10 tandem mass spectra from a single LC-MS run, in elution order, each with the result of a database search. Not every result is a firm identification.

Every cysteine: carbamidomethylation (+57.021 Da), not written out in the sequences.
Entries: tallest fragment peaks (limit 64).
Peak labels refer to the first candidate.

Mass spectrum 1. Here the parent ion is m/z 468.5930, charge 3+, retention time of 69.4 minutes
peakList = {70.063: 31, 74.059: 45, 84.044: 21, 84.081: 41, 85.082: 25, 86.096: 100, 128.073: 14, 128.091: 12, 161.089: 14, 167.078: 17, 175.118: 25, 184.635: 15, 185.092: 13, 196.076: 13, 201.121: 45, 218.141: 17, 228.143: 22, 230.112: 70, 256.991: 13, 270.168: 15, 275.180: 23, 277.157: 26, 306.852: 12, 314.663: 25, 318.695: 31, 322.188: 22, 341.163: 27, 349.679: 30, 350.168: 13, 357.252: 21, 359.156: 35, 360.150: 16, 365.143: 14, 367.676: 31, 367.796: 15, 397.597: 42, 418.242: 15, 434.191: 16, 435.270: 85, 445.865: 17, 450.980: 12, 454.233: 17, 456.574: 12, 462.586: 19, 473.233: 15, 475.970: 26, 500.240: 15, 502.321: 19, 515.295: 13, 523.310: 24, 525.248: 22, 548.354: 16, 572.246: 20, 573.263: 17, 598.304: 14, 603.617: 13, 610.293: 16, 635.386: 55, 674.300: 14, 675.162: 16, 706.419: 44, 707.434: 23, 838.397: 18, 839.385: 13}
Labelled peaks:
175.118: y(1)+
322.188: y(2)+
435.270: y(3)+
218.141: y(3)++
548.354: y(4)+
635.386: y(5)+
706.419: y(6)+
523.310: y(9)++
230.112: b(2)+
359.156: b(3)+
349.679: b(6)++
418.242: y(3)-NH3+
610.293: b(5)-NH3+
341.163: b(6)-NH3++
838.397: b(8)-H2O+
839.385: b(8)-NH3+
74.059: a(1)+
462.586: precursor-H2O+++
70.063: imm P
84.044: imm E-H2O
86.096: imm L/I
Shortlist:
#1 TQEPK(carb)AASLIFR (0.90)

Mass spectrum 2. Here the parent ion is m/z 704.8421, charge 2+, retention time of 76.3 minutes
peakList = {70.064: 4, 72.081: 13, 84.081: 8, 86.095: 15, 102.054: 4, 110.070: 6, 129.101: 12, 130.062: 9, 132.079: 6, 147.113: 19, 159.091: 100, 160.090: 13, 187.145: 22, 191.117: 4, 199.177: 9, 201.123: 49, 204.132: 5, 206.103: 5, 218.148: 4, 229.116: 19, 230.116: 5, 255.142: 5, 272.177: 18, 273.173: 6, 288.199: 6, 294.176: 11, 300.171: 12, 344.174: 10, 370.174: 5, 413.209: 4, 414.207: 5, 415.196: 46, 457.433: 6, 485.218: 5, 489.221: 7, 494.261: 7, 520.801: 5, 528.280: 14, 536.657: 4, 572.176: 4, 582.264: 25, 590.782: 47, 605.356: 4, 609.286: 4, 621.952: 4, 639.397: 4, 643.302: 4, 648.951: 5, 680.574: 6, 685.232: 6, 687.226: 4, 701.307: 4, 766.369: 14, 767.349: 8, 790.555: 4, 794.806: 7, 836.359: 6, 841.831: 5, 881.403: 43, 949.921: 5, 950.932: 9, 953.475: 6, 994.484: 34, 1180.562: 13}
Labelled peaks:
147.113: y(1)+
294.176: y(2)+
494.261: y(4)+
766.369: y(7)+
881.403: y(8)+
994.484: y(9)+
1180.562: y(10)+
590.782: y(10)++
229.116: b(2)+
415.196: b(3)+
528.280: b(4)+
643.302: b(5)+
129.101: y(1)-H2O+
582.264: y(10)-NH3++
201.123: a(2)+
272.177: int(IW-CO)
300.171: int(IW)
84.081: imm K-NH3
86.095: imm L/I
102.054: imm E
159.091: imm W
Shortlist:
#1 DIWLN(deam)SANEAFK (0.50)
#2 DIWLNSAN(deam)EAFK (0.45)
The doubt is over which residue is modified.

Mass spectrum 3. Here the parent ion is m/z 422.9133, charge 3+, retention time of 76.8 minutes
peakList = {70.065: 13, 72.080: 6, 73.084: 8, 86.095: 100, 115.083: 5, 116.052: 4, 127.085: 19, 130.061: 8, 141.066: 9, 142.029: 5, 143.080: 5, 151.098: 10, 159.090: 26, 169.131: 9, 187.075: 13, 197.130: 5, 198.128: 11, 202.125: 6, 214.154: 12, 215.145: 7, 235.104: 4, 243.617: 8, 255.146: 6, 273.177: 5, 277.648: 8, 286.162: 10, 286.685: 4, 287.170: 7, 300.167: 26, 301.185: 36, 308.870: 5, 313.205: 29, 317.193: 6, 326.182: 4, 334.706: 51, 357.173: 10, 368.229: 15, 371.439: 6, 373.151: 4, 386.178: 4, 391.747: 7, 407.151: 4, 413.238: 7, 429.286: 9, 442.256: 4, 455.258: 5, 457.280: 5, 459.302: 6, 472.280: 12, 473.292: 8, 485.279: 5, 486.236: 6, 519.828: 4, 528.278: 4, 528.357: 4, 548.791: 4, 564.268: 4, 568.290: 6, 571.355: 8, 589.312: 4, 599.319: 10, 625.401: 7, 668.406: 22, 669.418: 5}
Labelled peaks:
301.185: y(3)+
151.098: y(3)++
472.280: y(4)+
571.355: y(5)+
668.406: y(6)+
334.706: y(6)++
187.075: b(2)+
486.236: b(4)+
599.319: b(5)+
455.258: y(4)-NH3+
326.182: int(K(carb)PG)
368.229: int(PVK(carb))
528.278: int(DLWL)
70.065: imm P
72.080: imm V
86.095: imm L/I
159.090: imm W
Shortlist:
#1 ADLWLPVK(carb)PGK (0.75)
#2 ADLWLPVKPGK(carb) (0.15)
The doubt is over which residue is modified.

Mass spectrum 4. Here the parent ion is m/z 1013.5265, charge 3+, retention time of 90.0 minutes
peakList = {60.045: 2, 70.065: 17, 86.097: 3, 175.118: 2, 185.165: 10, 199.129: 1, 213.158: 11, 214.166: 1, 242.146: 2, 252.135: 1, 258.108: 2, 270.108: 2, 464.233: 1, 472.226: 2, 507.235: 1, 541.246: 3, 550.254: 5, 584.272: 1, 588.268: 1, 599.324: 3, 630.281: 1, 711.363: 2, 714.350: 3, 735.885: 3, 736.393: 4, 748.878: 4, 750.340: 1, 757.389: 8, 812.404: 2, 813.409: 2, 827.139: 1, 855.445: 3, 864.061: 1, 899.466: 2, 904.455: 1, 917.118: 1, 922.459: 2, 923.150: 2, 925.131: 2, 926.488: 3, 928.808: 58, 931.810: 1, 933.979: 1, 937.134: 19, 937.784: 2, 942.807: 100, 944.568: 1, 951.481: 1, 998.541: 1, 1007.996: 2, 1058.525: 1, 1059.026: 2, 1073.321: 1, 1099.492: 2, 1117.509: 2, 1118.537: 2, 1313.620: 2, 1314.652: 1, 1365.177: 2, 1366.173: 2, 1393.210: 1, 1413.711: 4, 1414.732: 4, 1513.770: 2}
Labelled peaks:
175.118: y(1)+
599.324: y(5)+
714.350: y(6)+
1513.770: y(13)+
757.389: y(13)++
855.445: y(15)++
1007.996: y(18)++
1058.525: y(19)++
1365.177: y(26)++
1413.711: y(27)++
942.807: y(27)+++
213.158: b(2)+
748.878: y(13)-NH3++
185.165: a(2)+
252.135: int(PPG)
270.108: int(PGD)
60.045: imm S
70.065: imm P
86.097: imm L/I
1059.026: y(19)++ M+1
Shortlist:
#1 LVPPGSTTVATMSSPVPGDFK(carb)LVDHSLSR (0.25)

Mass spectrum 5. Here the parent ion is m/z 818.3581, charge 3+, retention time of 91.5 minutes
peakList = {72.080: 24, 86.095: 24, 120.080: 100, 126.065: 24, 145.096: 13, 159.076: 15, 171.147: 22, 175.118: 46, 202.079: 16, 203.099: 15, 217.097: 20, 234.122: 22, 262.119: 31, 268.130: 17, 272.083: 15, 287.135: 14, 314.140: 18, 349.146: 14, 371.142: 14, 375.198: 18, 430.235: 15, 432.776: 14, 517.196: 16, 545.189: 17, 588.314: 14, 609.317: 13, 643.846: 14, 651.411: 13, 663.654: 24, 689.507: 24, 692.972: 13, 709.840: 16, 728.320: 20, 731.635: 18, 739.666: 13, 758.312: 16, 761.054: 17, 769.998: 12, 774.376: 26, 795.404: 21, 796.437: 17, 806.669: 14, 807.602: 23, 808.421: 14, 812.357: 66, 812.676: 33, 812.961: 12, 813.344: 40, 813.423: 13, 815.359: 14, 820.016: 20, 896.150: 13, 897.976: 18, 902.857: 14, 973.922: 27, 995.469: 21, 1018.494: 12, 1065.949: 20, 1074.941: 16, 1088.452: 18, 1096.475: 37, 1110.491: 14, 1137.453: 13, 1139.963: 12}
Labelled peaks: nothing assigned
Shortlist: no reliable match

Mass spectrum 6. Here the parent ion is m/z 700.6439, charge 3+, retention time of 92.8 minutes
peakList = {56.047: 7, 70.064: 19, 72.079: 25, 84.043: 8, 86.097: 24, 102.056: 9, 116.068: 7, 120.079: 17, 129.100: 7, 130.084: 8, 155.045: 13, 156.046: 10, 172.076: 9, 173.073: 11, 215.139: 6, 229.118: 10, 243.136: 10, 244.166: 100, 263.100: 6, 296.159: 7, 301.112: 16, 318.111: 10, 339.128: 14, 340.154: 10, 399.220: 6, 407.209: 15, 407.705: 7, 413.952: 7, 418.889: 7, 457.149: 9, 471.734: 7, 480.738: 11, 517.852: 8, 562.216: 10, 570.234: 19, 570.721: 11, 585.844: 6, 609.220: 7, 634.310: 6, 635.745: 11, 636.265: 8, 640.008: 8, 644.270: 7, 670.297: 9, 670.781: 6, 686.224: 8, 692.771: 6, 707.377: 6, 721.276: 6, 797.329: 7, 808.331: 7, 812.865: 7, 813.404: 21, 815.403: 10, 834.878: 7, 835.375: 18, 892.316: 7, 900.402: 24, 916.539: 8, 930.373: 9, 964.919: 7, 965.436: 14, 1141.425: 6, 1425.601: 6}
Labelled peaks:
244.166: y(2)+
813.404: y(7)+
407.209: y(7)++
480.738: y(8)++
670.297: y(11)++
834.878: y(14)++
900.402: y(15)++
964.919: y(16)++
301.112: b(3)+
129.100: y(1)-H2O+
130.084: y(1)-NH3+
471.734: y(8)-H2O++
155.045: b(2)-NH3+
229.118: int(EV)
263.100: int(DF)
70.064: imm P
72.079: imm V
84.043: imm E-H2O
86.097: imm L/I
102.056: imm E
120.079: imm F
Shortlist:
#1 GNEMTEVIEDFPELDDPK plus a sodium ion in place of a proton (+21.982 Da), site not determined (0.40)

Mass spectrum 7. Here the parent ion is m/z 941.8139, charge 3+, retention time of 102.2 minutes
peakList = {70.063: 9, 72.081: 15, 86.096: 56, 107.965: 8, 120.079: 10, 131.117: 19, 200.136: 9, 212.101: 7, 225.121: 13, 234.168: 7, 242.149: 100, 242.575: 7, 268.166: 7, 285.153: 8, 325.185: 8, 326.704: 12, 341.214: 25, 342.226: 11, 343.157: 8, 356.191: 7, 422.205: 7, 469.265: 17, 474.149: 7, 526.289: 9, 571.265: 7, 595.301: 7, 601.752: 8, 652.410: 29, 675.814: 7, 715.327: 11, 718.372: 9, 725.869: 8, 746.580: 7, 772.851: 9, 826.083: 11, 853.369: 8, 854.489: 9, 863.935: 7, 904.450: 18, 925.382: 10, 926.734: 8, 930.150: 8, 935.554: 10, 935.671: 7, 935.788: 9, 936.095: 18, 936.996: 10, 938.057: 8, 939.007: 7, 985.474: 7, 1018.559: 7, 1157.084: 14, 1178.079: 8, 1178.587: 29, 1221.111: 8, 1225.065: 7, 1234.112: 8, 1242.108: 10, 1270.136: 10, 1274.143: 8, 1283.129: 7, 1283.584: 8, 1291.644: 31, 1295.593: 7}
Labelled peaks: nothing assigned
Shortlist: unknown

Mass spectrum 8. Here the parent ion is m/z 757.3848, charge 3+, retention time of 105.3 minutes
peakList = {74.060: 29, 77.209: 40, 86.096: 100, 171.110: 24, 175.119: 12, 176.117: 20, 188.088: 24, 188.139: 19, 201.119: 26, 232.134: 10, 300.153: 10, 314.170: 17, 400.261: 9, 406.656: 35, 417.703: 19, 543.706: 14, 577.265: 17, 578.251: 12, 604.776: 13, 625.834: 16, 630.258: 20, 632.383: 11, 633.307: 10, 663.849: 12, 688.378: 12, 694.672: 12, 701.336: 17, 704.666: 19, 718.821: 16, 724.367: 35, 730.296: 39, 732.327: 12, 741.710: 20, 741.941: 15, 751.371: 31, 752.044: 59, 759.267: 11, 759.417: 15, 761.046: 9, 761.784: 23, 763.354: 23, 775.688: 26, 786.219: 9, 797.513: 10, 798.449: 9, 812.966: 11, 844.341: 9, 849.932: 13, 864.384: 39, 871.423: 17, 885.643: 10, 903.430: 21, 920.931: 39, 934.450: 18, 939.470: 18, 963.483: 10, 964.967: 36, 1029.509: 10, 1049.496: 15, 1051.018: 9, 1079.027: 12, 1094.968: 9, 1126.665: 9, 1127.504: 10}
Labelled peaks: nothing assigned
Shortlist: no reliable match

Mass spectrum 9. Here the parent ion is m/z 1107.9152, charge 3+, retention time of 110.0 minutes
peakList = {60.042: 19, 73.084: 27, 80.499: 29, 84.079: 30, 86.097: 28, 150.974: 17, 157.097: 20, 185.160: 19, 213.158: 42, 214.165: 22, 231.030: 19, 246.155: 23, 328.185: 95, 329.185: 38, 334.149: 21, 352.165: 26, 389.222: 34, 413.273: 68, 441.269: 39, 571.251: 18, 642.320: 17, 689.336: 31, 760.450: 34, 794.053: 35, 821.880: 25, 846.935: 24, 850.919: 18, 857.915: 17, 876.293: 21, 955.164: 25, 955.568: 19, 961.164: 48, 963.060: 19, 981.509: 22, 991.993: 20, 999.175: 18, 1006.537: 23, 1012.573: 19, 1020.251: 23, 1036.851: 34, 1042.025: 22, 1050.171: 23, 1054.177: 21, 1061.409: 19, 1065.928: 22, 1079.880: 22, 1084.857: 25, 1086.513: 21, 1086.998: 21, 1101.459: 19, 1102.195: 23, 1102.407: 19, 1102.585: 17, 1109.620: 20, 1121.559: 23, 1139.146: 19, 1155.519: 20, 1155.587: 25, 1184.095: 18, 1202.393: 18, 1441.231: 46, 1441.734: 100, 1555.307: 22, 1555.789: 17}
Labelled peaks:
955.568: y(9)+
1012.573: y(10)+
1121.559: y(21)++
1441.231: y(27)++
1555.307: y(29)++
213.158: b(2)+
328.185: b(3)+
441.269: b(4)+
981.509: b(9)+
991.993: b(18)++
1155.587: b(21)++
1184.095: b(22)++
413.273: a(4)+
86.097: imm L/I
1441.734: y(27)++ M+1
Shortlist:
#1 VLDIPESNLVQATVESQHVDLGPSLDLAALR and a sodium ion in place of a proton (+21.982 Da), position not fixed by the fragments (0.40)

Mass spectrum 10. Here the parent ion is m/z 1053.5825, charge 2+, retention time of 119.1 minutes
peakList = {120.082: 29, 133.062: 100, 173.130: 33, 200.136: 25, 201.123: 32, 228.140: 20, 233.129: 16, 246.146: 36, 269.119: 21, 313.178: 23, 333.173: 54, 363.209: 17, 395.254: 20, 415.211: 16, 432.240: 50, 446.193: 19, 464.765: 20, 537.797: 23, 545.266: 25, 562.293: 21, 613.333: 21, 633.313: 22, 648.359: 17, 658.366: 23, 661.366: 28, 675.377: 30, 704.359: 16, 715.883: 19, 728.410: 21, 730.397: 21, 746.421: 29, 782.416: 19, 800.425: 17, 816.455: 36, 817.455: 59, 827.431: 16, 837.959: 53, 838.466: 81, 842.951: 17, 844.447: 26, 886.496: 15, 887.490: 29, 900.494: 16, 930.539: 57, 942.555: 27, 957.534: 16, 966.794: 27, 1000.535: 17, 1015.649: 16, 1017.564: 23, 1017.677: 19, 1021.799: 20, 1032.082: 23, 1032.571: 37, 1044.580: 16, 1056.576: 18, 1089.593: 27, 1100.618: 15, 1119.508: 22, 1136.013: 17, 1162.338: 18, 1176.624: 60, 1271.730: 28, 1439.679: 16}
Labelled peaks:
133.062: y(1)+
246.146: y(2)+
333.173: y(3)+
432.240: y(4)+
1032.571: y(9)+
1089.593: y(10)+
1176.624: y(11)+
562.293: b(5)+
675.377: b(6)+
746.421: b(7)+
817.455: b(8)+
930.539: b(9)+
1017.564: b(10)+
537.797: b(11)++
837.959: b(16)++
887.490: b(17)++
415.211: y(4)-NH3+
545.266: b(5)-NH3+
658.366: b(6)-NH3+
728.410: b(7)-H2O+
800.425: b(8)-NH3+
1000.535: b(10)-NH3+
1056.576: b(11)-H2O+
715.883: b(14)-NH3++
1044.580: precursor-H2O++
201.123: int(IS)
120.082: imm F
838.466: b(16)++ M+1
Shortlist:
#1 VSGFK(carb)IAAISGPYLNLVSLN (0.90)

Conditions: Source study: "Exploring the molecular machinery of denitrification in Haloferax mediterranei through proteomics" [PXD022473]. This sample is of Haloferax mediterranei ATCC 33500 origin. Sample conditions: strain: R-4 (ATCC 33500); material: membrane fraction (detergent micelles); genotype: wild type; treatment: anaerobic with 50 mM nitrate (denitrifying); time: 6 days anaerobic incubation; medium: 20% salt water with 0.5% yeast extract; extract: Triton X-100 solubilised membrane proteins; method: reversed-phase peptide LC, positive ESI QTOF, Auto MS/MS. The peptides come from proteins digested with trypsin. For these spectra the fragmentation method was CID.